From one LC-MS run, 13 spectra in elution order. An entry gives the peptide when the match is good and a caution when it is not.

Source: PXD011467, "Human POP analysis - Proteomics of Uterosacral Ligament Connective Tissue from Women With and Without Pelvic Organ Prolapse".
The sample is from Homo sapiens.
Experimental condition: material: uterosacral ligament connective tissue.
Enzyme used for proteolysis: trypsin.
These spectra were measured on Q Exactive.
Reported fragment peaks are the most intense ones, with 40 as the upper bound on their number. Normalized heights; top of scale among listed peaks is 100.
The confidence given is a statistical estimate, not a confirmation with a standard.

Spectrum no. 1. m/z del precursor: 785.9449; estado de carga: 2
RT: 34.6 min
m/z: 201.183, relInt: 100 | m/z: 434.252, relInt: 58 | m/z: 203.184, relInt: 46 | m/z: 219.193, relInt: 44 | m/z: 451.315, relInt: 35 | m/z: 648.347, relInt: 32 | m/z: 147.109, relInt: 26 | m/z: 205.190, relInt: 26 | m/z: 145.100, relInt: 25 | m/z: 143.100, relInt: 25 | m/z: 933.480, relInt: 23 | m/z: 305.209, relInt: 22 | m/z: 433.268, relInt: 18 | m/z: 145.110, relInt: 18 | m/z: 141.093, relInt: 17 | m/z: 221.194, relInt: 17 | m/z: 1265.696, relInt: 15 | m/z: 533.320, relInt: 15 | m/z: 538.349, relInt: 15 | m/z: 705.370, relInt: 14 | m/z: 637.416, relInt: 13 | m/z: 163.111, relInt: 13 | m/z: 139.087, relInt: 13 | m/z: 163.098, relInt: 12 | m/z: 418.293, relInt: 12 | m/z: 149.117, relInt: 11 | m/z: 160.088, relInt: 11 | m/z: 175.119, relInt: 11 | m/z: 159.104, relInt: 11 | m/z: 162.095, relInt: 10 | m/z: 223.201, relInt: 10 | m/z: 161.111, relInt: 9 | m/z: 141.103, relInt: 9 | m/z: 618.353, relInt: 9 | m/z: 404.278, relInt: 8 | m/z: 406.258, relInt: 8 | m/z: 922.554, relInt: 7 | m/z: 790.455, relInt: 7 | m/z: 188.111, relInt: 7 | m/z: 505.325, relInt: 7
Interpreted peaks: y1 (451.315); y2 (538.349); y3 (637.416); y5++ (433.268); y6 (922.554); b1 (434.252); b2 (533.320); b3 (648.347); b4 (705.370); b6 (933.480); a1 (406.258); a2 (505.325); cleaved tag (305.209)
Call: [+304.2054]-EVDGLDVSK[+304.2054] via the M+1 peak (0.99)
Modifications: an iTRAQ 8-plex tag on the N-terminus and an iTRAQ 8-plex tag on K9; Calculated mass: 1568.8871 Da; Protein: Cytoplasmic dynein 1 heavy chain 1 (DYNC1H1, Q14204); Species: Homo sapiens; Neutral mass: 1569.875 Da (M+1 peak)

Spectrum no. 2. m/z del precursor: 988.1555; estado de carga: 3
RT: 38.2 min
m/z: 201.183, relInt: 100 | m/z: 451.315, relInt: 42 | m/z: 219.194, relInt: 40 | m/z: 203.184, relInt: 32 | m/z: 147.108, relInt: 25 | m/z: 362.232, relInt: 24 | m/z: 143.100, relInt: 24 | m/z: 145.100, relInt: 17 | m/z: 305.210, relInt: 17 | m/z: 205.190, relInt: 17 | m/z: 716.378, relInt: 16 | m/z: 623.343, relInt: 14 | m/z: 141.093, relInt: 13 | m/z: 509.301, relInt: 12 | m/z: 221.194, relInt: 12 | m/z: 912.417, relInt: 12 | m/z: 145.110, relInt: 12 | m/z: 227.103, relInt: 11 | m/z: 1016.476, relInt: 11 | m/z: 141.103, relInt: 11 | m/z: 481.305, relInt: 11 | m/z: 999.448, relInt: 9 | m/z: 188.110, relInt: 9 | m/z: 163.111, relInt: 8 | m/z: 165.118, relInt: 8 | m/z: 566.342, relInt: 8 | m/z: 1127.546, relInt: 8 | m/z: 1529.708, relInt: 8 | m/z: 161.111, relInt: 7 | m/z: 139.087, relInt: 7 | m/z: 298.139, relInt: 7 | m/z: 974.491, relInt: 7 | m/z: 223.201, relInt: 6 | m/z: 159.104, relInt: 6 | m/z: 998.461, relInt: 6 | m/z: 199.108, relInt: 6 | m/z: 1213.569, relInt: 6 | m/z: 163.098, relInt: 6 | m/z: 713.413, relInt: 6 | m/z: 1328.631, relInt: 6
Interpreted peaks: y1 (451.315); y2 (566.342); y3 (713.413); y5 (974.491); y10 (1529.708); b1 (362.232); b2 (509.301); b3 (623.343); b5 (912.417); b6 (999.448); b7++ (716.378); a2 (481.305); internal PEA (298.139); cleaved tag (305.210)
Call: [+304.2054]-GFNC[+57.0215]ESK[+304.2054]PEAEETC[+57.0215]FDK[+304.2054] via the M+2 peak (0.99)
Modifications: an iTRAQ 8-plex tag on the N-terminus, carbamidomethylation on C4, an iTRAQ 8-plex tag on K7, carbamidomethylation on C14 and an iTRAQ 8-plex tag on K17; Calculated mass: 2959.4460 Da; Protein: Fibronectin (FN1, P02751); Species: Homo sapiens; Neutral mass: 2961.445 Da (M+2 peak)

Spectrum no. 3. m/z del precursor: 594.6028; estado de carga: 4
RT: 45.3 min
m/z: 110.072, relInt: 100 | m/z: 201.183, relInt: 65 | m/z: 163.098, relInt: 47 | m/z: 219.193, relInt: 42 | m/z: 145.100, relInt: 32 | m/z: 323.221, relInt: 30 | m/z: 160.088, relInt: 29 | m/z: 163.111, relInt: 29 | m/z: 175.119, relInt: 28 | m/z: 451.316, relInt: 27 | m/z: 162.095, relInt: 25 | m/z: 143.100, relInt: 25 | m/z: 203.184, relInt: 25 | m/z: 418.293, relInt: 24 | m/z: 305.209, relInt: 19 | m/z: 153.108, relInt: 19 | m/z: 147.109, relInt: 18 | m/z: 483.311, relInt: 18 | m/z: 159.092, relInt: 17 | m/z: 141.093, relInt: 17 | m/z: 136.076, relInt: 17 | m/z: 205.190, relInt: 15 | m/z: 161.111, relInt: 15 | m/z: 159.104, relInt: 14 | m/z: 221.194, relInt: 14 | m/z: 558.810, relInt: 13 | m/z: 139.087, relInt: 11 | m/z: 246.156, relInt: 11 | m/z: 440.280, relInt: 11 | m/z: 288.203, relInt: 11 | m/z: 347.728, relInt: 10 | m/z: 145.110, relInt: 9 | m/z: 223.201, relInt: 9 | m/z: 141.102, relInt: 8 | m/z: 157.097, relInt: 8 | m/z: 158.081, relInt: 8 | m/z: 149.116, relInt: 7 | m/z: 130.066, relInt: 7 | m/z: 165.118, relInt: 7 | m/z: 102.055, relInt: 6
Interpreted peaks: no ion series assigned
Call: none found
Neutral mass: 2374.382 Da

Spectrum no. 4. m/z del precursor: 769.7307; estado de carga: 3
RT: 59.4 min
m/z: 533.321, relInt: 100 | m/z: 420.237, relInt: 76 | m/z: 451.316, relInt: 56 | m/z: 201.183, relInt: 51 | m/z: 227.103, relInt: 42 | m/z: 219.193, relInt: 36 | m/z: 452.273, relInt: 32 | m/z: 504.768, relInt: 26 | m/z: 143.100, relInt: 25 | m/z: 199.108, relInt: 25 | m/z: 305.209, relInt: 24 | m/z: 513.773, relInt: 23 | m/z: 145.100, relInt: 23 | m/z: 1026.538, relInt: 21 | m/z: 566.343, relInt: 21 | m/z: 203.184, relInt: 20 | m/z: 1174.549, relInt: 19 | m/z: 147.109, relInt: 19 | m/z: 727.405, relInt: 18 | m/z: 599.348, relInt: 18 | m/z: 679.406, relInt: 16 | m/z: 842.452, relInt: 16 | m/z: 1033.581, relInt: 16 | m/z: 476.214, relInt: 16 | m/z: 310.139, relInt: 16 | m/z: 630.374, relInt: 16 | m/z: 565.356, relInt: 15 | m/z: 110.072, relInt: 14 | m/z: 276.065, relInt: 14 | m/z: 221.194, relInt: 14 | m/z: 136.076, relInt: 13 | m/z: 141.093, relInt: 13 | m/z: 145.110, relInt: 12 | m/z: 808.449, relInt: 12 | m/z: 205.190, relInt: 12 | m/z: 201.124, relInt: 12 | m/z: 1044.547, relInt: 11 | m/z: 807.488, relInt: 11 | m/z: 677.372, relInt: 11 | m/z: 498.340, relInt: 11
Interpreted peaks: y1 (451.316); y2 (566.343); y4 (807.488); y6 (1033.581); b2 (599.348); b3 (727.405); b7 (1174.549); y3-NH3 (677.372); cleaved tag (305.209)
Call: [+304.2054]-FFQTAC[+57.0215]DVPELQDK[+304.2054] via the M+1 peak (0.99)
Modifications: an iTRAQ 8-plex tag on the N-terminus, carbamidomethylation on C6 and an iTRAQ 8-plex tag on K14; Calculated mass: 2305.1874 Da; Protein: Ras GTPase-activating-like protein IQGAP1 (IQGAP1, P46940); Species: Homo sapiens; Neutral mass: 2306.170 Da (M+1 peak)

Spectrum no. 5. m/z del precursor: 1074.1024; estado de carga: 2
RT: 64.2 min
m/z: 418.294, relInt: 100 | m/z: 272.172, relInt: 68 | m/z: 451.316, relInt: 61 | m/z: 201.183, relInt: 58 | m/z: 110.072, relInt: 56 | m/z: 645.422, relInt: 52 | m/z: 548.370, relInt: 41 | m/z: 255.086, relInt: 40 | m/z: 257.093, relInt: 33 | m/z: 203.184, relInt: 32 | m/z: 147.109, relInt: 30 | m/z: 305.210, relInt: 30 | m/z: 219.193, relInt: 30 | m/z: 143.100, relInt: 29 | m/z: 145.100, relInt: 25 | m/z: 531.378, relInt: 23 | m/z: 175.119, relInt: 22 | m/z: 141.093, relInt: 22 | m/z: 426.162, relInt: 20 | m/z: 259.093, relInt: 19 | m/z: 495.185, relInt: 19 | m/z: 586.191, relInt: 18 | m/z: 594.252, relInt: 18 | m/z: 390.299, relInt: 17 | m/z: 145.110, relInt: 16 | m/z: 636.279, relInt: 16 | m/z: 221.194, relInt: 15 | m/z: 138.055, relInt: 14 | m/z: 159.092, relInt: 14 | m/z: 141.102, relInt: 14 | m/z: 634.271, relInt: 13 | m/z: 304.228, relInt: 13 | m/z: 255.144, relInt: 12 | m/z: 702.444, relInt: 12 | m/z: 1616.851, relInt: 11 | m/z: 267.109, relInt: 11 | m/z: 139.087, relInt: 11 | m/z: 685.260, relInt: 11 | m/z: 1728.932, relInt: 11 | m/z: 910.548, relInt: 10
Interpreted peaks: y1 (175.119); y2 (272.172); y8 (910.548); y16 (1728.932); b1 (418.294); b2 (531.378); b4 (702.444); y2-NH3 (255.144); a1 (390.299); cleaved tag (305.210)
Call: [+304.2054]-LLGNQATFSPIVTVEPR via the M+1 peak (0.60); or [+304.2054]-LLGNQ[+0.9840]ATFSPIVTVEPR (0.15)
The extra dalton could be deamidation or an isotope peak.
Neutral mass: 2146.190 Da (M+1 peak)

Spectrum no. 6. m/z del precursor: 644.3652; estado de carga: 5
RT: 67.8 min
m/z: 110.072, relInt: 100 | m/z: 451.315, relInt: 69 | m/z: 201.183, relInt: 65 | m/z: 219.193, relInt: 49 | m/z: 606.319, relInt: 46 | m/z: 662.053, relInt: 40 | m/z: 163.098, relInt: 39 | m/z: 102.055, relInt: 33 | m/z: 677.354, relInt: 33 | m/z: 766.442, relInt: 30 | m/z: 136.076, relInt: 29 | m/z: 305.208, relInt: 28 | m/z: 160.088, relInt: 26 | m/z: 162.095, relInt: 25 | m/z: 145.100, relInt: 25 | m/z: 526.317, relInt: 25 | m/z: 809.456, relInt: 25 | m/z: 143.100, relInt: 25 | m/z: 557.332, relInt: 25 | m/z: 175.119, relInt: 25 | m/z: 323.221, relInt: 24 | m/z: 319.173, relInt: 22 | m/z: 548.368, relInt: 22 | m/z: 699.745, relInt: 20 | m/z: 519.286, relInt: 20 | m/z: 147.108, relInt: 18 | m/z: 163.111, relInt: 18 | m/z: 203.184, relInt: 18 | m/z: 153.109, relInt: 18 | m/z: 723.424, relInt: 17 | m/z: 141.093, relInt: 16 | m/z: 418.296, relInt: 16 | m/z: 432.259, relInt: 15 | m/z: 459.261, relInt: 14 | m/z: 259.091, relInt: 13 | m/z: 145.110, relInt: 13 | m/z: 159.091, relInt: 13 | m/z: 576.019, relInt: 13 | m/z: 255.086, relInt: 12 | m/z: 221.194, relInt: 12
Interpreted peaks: y1 (175.119); y3 (319.173); y3++ (160.088); y4 (432.259); y5 (519.286); y6 (606.319); y7 (677.354); b4++ (526.317); b7+++ (576.019); b9+++ (662.053); b10+++ (699.745); b11+++ (723.424); b12+++ (766.442); b13+++ (809.456); imm. E (102.055)
Call: [+304.2054]-K[+304.2054]QADLEK[+304.2054]EELAEELASSLSGR via the M+2 peak (0.98)
Modifications: an iTRAQ 8-plex tag on the N-terminus, an iTRAQ 8-plex tag on K1 and an iTRAQ 8-plex tag on K7; Calculated mass: 3214.7813 Da; Protein: Myosin-11 (MYH11, P35749); Species: Homo sapiens; Neutral mass: 3216.790 Da (M+2 peak)

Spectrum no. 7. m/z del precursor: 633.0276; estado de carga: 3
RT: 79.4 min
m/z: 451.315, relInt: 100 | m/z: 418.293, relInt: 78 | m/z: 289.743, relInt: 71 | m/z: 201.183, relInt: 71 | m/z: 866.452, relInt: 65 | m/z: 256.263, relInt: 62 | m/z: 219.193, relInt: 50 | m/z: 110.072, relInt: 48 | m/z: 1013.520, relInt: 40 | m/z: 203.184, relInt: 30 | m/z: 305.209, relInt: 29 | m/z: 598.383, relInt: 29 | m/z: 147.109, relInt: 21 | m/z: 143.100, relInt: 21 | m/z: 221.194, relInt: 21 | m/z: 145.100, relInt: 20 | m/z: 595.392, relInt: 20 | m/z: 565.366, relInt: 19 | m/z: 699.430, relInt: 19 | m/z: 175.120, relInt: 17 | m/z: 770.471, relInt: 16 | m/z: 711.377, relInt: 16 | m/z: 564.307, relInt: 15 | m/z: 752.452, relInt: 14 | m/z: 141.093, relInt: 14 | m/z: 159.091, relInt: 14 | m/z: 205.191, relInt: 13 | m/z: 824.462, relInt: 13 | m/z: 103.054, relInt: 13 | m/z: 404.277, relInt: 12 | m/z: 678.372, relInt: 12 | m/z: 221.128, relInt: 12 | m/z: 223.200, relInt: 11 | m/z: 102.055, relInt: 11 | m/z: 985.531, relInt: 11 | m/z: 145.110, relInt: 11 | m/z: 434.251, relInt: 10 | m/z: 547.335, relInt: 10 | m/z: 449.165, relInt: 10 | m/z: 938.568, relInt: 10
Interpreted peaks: y1 (451.315); y2 (598.383); y3 (699.430); y4 (770.471); b1 (418.293); b2 (565.366); b5 (866.452); b6 (1013.520); y4-H2O (752.452); a6 (985.531); internal FGED (449.165); imm. E (102.055); cleaved tag (305.209)
Call: [+304.2054]-IFGEDFIATFK[+304.2054] via the M+1 peak (0.99)
Modifications: an iTRAQ 8-plex tag on the N-terminus and an iTRAQ 8-plex tag on K11; Calculated mass: 1895.0654 Da; Protein: Heat shock 70 kDa protein 12B (HSPA12B, Q96MM6); Species: Homo sapiens; Neutral mass: 1896.061 Da (M+1 peak)

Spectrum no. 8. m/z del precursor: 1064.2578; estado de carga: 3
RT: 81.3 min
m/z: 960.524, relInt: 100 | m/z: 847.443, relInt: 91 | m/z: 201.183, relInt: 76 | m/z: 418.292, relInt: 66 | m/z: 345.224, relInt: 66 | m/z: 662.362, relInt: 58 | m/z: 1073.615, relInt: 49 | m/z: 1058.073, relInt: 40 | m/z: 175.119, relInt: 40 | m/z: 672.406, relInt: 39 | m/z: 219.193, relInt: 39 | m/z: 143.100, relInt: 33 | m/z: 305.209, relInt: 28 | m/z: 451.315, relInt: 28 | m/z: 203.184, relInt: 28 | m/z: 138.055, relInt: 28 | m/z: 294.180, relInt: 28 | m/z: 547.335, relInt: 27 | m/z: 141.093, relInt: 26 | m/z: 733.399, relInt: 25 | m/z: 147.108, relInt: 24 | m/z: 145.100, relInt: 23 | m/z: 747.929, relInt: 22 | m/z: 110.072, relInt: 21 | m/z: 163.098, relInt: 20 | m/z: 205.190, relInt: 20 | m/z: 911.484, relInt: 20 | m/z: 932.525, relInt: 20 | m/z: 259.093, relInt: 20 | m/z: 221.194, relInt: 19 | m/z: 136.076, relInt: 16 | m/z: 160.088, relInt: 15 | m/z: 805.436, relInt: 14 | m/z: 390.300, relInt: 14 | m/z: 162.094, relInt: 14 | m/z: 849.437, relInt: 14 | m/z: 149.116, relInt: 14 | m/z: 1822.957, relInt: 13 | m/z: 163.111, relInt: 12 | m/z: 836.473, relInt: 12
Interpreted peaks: y1 (175.119); y3 (345.224); y6 (672.406); y10++ (747.929); y11++ (805.436); y13++ (911.484); y16++ (1058.073); b1 (418.292); b2 (547.335); b3 (662.362); b4 (733.399); b5 (847.443); b6 (960.524); b7 (1073.615); a1 (390.300); a6 (932.525); internal PPV (294.180); cleaved tag (305.209)
Call: [+304.2054]-IEDANLIPPVPDDK[+304.2054]FQDLVDAVR via the M+3 peak (0.99)
Modifications: an iTRAQ 8-plex tag on the N-terminus and an iTRAQ 8-plex tag on K14; Calculated mass: 3186.7386 Da; Protein: Thrombospondin-1 (THBS1, P07996); Species: Homo sapiens; Neutral mass: 3189.752 Da (M+3 peak)

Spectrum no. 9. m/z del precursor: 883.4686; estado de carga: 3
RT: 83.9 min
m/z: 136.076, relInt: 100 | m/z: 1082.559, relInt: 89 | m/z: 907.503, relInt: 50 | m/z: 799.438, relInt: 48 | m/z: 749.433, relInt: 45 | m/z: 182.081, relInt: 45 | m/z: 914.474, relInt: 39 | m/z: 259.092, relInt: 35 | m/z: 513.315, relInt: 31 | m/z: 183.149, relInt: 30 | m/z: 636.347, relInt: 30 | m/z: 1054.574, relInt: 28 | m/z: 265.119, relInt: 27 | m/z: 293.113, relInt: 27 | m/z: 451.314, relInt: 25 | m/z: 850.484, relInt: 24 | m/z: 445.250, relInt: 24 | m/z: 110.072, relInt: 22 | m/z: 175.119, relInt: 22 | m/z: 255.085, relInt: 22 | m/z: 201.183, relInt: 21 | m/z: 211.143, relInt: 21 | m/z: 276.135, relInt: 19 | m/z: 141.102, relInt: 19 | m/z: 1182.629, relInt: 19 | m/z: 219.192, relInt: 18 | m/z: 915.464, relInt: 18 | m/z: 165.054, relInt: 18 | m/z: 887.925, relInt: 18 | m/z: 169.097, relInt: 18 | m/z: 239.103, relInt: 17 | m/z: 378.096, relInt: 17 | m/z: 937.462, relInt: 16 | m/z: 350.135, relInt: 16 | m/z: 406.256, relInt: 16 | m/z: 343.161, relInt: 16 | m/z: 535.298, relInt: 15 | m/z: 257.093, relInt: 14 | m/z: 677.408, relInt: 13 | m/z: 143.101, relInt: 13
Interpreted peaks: y1 (175.119); y4 (513.315); y7 (799.438); y8 (914.474); y10 (1082.559); b1 (406.256); b2 (535.298); b3 (636.347); b4 (749.433); b5 (850.484); b6 (907.503); b7 (1054.574); b8 (1182.629); internal PA-CO (141.102); internal PA (169.097); internal PI-CO (183.149); internal PI (211.143); internal FQ (276.135); internal QVD (343.161)
Call: [+304.2054]-TETITGFQVDAVPAN[+0.9840]GQTPIQR (0.98)
Modifications: an iTRAQ 8-plex tag on the N-terminus and deamidation on N15; Calculated mass: 2647.3760 Da; Protein: Fibronectin (FN1, P02751); Species: Homo sapiens; Neutral mass: 2647.384 Da

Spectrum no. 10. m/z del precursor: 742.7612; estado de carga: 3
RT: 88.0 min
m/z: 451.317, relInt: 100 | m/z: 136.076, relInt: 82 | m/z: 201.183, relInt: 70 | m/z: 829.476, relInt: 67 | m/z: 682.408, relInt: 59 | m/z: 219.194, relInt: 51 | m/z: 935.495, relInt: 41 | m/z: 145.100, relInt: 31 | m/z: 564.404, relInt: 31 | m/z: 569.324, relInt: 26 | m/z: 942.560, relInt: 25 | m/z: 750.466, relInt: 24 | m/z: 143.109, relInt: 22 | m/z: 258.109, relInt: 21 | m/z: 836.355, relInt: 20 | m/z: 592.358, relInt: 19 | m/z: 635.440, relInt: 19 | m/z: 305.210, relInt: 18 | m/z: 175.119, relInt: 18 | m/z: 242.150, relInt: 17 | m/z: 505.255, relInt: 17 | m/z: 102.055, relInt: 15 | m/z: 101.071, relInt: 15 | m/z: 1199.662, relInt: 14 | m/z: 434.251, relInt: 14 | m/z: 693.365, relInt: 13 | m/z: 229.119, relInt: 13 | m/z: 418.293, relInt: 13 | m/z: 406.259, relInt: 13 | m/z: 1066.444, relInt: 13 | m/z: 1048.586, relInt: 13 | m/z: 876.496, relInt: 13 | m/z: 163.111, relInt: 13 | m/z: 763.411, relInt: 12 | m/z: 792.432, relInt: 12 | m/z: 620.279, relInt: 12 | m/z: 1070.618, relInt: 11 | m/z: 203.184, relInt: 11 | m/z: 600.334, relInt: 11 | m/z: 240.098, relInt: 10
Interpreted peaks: y1 (451.317); y2 (564.404); y3 (635.440); y4 (750.466); b1 (406.259); b2 (569.324); b3 (682.408); b4 (829.476); b5 (942.560); b6 (1070.618); b7 (1199.662); internal LD (229.119); internal QE-H2O (240.098); internal LQ (242.150); internal QE (258.109); imm. Q (101.071); imm. E (102.055); imm. Y (136.076); cleaved tag (305.210)
Call: [+304.2054]-TYLFLQEYLDAIK[+304.2054] via the M+1 peak (0.99)
Modifications: an iTRAQ 8-plex tag on the N-terminus and an iTRAQ 8-plex tag on K13; Calculated mass: 2224.2605 Da; Protein: Serpin B3 (SERPINB3, P29508); Species: Homo sapiens; Neutral mass: 2225.262 Da (M+1 peak)

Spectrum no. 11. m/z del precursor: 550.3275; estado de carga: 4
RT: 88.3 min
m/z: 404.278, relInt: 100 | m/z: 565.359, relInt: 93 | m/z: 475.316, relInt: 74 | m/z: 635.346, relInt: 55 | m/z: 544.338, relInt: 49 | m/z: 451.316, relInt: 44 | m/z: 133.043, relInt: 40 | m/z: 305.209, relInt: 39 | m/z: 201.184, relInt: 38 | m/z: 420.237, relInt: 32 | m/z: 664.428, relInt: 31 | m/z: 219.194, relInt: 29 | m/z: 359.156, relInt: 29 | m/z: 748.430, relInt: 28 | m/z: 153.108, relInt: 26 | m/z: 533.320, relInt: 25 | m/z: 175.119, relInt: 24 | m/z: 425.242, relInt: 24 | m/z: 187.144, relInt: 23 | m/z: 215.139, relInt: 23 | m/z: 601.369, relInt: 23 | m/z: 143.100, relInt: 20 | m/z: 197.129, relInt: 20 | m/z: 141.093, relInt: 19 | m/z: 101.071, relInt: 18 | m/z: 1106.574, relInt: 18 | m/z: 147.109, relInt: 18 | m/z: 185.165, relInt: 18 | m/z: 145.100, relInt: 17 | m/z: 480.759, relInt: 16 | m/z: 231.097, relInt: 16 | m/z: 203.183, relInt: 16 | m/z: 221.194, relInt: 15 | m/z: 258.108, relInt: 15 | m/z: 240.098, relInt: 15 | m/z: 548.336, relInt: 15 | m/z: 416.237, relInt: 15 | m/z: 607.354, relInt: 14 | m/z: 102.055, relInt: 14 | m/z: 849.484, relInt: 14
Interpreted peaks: y1 (451.316); y2 (565.359); y3 (664.428); b1 (404.278); b2 (475.316); b3 (635.346); b4 (748.430); b5 (849.484); b7 (1106.574); y2-NH3 (548.336); y8-NH3++ (601.369); a3 (607.354); internal IT-CO (187.144); internal IT-H2O (197.129); internal IT (215.139); internal TE (231.097); internal EQ-H2O (240.098); internal EQ (258.108); internal TEQ (359.156); imm. Q (101.071); imm. E (102.055); imm. C(cam) (133.043); cleaved tag (305.209)
Call: [+304.2054]-VAC[+57.0215]ITEQVLTLVNK[+304.2054] via the M+2 peak (0.99)
Modifications: an iTRAQ 8-plex tag on the N-terminus, carbamidomethylation on C3 and an iTRAQ 8-plex tag on K14; Calculated mass: 2195.2809 Da; Protein: Dolichyl-diphosphooligosaccharide--protein glycosyltransferase subunit 1 (RPN1, P04843); Species: Homo sapiens; Neutral mass: 2197.281 Da (M+2 peak)

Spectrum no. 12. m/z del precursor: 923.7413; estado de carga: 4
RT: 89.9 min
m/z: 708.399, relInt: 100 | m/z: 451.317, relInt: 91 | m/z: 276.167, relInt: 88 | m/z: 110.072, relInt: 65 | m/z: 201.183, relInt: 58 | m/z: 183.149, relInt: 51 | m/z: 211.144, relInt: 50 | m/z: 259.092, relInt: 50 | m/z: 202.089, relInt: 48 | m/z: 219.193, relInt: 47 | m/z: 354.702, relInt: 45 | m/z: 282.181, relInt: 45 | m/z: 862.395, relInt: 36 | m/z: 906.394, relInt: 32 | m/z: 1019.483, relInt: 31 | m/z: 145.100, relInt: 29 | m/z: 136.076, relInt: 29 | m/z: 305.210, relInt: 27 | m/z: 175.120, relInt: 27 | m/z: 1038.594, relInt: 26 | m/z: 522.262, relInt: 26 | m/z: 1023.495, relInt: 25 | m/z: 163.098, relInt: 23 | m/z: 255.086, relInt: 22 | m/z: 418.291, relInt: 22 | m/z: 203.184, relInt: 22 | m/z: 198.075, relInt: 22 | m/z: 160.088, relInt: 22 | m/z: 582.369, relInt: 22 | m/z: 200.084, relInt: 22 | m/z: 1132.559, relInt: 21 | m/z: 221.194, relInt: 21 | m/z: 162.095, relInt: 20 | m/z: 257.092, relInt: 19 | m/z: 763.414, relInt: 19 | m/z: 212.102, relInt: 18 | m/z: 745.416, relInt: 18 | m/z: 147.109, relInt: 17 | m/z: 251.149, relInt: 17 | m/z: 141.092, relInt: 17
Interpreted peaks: y1 (451.317); y3 (708.399); y3++ (354.702); b2 (522.262); b5 (862.395); internal PLA (282.181); imm. H (110.072); imm. Y (136.076); cleaved tag (305.210)
Call: [+304.2054]-GC[+57.0215]PNEPNFGSLSALVYQHSIIPLALPC[+57.0215]K[+304.2054] via the M+1 peak (0.40); or [+304.2054]-GC[+57.0215]PNEPN[+0.9840]FGSLSALVYQHSIIPLALPC[+57.0215]K[+304.2054] (0.10)
The extra dalton could be deamidation or an isotope peak.
Neutral mass: 3690.936 Da (M+1 peak)

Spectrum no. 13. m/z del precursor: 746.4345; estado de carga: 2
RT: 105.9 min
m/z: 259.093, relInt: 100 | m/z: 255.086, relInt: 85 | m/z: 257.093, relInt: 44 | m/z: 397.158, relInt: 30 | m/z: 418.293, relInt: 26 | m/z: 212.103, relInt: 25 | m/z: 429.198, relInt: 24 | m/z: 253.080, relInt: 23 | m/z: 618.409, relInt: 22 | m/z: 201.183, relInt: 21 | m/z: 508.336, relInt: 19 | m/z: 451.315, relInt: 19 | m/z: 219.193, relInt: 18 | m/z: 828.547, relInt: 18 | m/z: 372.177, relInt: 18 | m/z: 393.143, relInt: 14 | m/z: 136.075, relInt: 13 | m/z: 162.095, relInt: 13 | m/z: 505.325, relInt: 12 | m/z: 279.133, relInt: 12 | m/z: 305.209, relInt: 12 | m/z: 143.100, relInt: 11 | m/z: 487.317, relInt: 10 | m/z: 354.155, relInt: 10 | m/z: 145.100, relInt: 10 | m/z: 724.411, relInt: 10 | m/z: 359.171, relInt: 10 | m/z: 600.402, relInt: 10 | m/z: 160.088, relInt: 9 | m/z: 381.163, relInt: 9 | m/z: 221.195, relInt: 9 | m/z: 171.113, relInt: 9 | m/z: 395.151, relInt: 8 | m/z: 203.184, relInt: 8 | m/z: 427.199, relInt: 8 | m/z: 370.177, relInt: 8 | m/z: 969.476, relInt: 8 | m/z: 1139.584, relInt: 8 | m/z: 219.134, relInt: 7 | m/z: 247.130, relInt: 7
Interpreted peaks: y2 (219.134); b1 (418.293); b2 (505.325); b3 (618.409); b5 (828.547); b2-H2O (487.317); b3-H2O (600.402); cleaved tag (305.209)
Call: [+304.2054]-ISLPLPNFSSL (0.75)
Neutral mass: 1490.854 Da